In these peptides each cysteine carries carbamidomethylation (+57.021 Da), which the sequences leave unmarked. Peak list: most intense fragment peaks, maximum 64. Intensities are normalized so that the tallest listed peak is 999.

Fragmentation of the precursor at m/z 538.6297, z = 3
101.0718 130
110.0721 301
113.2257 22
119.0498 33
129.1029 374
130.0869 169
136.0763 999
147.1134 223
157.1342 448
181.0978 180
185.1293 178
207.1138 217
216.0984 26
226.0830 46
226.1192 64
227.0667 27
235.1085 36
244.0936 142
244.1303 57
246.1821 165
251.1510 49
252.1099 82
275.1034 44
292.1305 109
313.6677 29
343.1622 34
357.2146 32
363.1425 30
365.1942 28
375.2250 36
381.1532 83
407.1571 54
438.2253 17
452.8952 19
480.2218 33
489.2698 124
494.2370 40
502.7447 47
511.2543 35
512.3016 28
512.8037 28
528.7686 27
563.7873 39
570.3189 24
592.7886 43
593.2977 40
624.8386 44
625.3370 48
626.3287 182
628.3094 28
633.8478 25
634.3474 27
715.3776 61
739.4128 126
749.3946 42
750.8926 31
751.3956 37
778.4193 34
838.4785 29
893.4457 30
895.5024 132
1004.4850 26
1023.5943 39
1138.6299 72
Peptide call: LAYQDKGVLHNEVK (0.99)
Mods: none; Molecular formula: C72H116N20O22; Calculated mass: 1612.8573 Da; Error: +6.2 ppm; Bonds covered: 13 of 13; Protein's organism: Homo sapiens; Residues whose order the peaks leave open: none
Peaks accounted for:
101.0718 → imm. Q
110.0721 → imm. H
129.1029 → y1-H2O
130.0869 → y1-NH3
136.0763 → imm. Y
147.1134 → y1
157.1342 → a2
185.1293 → b2
207.1138 → int AY-CO
216.0984 → int QD-CO
235.1085 → int AY
244.0936 → int QD
244.1303 → int DK
246.1821 → y2
251.1510 → int LH
252.1099 → int HN
292.1305 → int YQ
313.6677 → y5(2+)
343.1622 → int NEV
357.2146 → y3-H2O
363.1425 → int HNE-H2O
365.1942 → int LHN
375.2250 → y3
381.1532 → int HNE
407.1571 → int YQD
480.2218 → int HNEV
489.2698 → y4
494.2370 → int LHNE
512.3016 → y9(2+)
512.8037 → y9(2+)+i
624.8386 → y11-H2O(2+)
625.3370 → y11-NH3(2+)
626.3287 → y5
633.8478 → y11(2+)
634.3474 → y11(2+)+i
715.3776 → y12(2+)
739.4128 → y6
750.8926 → y13(2+)
751.3956 → y13(2+)+i
838.4785 → y7
895.5024 → y8
1023.5943 → y9
1138.6299 → y10

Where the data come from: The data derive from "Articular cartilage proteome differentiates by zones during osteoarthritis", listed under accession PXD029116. Organism(s): Homo sapiens. Laser microdissection of cartilage zones, in situ trypsin digestion with RapiGest, label-free data-dependent LC-MS/MS on Q Exactive with Dionex Ultimate 3000 nanoLC. Experimental condition: material: articular cartilage; extract: superficial zone. The digest was prepared with trypsin. Data were collected on Q Exactive.